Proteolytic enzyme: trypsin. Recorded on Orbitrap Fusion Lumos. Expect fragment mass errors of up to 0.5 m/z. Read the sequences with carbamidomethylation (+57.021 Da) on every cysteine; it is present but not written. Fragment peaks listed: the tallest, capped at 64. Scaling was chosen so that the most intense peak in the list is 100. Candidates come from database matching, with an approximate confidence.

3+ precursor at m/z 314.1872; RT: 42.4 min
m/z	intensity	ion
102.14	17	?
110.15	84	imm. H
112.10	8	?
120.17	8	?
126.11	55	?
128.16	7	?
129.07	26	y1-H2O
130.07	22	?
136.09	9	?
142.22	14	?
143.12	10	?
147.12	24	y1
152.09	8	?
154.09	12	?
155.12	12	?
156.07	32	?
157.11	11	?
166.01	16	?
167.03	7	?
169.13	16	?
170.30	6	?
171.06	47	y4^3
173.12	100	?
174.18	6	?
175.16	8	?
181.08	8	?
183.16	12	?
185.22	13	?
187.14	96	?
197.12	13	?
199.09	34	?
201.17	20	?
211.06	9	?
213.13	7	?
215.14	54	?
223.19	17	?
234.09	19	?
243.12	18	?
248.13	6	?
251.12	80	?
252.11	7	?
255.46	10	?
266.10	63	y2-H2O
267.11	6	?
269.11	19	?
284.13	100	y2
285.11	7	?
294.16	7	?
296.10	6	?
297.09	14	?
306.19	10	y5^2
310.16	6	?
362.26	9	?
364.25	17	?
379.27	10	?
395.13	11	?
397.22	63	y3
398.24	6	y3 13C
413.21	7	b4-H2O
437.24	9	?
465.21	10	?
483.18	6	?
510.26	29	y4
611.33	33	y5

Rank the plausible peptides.
ESLTLLHK - 99%